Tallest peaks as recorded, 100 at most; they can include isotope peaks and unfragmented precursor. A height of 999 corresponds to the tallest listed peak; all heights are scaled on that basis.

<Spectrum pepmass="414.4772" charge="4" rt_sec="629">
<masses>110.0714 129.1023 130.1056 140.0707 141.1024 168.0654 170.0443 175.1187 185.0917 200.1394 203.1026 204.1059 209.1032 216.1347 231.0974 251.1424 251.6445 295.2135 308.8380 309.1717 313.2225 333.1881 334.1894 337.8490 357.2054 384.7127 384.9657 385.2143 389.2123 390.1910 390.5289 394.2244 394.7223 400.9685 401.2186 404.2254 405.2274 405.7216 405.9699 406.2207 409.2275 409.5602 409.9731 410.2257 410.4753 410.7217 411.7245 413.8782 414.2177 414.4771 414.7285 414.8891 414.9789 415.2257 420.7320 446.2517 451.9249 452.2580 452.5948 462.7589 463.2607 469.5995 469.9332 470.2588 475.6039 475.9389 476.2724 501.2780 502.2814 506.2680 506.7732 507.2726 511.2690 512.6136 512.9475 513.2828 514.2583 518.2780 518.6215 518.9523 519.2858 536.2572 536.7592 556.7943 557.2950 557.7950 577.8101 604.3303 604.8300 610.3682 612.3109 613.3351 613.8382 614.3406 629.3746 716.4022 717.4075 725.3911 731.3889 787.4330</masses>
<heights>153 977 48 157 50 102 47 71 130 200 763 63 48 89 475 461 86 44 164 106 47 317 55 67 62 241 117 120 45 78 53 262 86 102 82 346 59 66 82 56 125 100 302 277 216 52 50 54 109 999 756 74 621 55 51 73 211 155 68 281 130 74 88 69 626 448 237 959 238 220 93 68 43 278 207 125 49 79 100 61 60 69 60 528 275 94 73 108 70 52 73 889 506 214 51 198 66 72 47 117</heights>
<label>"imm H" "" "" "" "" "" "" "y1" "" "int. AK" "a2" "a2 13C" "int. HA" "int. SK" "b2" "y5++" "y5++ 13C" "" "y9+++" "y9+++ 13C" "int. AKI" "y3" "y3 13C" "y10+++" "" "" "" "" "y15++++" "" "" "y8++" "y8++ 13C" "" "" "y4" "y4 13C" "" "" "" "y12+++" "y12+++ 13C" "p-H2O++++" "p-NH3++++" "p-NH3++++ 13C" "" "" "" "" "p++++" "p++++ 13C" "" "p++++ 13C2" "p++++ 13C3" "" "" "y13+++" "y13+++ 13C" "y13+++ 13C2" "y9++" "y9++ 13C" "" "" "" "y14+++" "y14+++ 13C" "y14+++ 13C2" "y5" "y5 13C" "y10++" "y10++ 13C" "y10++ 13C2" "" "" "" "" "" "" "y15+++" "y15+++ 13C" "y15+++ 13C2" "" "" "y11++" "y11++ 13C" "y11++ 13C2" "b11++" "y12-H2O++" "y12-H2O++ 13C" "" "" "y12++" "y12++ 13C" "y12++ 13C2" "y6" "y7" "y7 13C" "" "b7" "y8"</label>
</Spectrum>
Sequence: TEAKITSHASKPASAR
Estimated confidence: 99%
Next best: none
Modified residues: none
Monoisotopic mass: 1653.8798 Da
Share of listed intensity explained: 77%
Bond coverage: 14 of 15
Measured neutral mass: 1653.880 Da
Residues the ladder does not order: S14-A15

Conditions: Fragmentation by HCD. The peptides are synthetic standards.